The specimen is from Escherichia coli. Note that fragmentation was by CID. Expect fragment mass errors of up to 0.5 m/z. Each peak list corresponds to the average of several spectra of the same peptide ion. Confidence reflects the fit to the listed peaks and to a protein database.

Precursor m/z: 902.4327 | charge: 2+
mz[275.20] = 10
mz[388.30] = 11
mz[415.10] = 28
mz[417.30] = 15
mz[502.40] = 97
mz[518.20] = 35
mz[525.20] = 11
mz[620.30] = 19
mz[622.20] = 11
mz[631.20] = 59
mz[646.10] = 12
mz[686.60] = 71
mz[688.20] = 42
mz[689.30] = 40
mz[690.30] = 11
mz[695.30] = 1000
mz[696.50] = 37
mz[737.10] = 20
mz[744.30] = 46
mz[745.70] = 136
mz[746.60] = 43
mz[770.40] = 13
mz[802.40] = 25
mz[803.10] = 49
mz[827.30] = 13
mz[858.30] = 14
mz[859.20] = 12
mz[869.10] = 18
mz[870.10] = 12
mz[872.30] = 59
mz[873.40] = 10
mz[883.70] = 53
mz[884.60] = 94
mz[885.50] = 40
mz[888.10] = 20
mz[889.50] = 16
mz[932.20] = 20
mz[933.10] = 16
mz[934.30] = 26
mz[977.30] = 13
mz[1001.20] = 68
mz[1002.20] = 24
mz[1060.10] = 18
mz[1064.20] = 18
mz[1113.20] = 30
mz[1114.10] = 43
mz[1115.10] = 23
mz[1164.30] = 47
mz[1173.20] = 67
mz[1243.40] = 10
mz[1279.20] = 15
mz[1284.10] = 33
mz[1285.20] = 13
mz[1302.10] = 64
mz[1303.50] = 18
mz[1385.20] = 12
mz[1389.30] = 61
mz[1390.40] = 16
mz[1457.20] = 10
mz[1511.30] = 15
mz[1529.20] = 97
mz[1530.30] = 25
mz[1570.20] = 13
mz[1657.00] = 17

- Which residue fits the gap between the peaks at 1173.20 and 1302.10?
  That is a gap of 128.90, so it matches glutamate (E) (residue mass 129.04).

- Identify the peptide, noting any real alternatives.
  * C[Pyro-carbamidomethyl]GLTPQYEQLENIQK (confidence 99%)

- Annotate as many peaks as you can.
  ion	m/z
y11^2	695.30
y12^2	745.70
b13	1529.20
y4	502.40
y8	1001.20
b10	1173.20
b11	1302.10
y11	1389.30
y7	872.30
y5	631.20
b7	803.10
y9	1164.30
y6	744.30
b11-H2O	1284.10
b4	415.10
b13 13C	1530.30
y13^2	802.40
y8 13C	1002.20
y11 13C	1390.40
y7 13C	873.40

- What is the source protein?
  Thioredoxin/glutathione peroxidase BtuE (btuE, P06610), residues 37 to 51.

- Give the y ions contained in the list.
  y4, y5, y6, y7, y8, y9, y11, y12 and y13.